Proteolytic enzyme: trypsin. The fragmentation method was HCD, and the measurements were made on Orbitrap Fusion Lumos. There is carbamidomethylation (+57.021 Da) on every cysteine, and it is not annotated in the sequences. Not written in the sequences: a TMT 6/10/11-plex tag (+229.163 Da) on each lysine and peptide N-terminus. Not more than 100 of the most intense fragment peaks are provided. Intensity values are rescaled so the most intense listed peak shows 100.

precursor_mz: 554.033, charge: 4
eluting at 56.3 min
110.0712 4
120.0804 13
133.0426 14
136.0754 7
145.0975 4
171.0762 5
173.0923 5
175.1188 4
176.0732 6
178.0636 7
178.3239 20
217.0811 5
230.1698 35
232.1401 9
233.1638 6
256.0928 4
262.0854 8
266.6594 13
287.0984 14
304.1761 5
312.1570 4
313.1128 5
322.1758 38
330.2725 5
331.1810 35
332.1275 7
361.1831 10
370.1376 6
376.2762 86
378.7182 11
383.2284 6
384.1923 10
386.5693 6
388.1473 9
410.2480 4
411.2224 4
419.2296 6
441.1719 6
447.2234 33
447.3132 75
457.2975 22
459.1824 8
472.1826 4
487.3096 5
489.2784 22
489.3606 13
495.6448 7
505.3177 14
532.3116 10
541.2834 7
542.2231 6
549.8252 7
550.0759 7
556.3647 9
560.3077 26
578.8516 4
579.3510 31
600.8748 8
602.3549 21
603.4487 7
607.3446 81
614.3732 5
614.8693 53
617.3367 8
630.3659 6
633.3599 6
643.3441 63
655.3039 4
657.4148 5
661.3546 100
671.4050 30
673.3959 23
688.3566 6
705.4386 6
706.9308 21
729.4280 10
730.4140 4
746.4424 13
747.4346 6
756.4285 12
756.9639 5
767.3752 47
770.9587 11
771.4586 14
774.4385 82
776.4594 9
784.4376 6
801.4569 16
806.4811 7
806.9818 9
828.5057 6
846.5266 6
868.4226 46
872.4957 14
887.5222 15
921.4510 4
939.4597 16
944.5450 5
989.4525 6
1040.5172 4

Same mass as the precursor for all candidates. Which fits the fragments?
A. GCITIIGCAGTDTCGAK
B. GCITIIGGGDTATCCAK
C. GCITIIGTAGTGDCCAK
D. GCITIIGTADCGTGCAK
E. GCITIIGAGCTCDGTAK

B.

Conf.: 0.99
Identified fragments: 133.0426 is imm(C(cam)), 145.0975 is internal-TA-CO, 173.0923 is internal-TA, 217.0811 is internal-DT, 230.1698 is cleaved tag, 262.0854 is internal-TC, 287.0984 is internal-GGGD, 304.1761 is y3²⁺, 376.2762 is y1, 384.1923 is y4²⁺, 419.2296 is a2, 447.2234 is b2, 447.3132 is y2, 532.3116 is a3, 560.3077 is b3, 607.3446 is y3, 633.3599 is a4, 643.3441 is b4-H2O, 661.3546 is b4, 746.4424 is a5, 756.4285 is b5-H2O, 767.3752 is y4, 774.4385 is b5, 868.4226 is y5, 887.5222 is b6, 921.4510 is y6-H2O, 939.4597 is y6, 944.5450 is b7, 1040.5172 is y7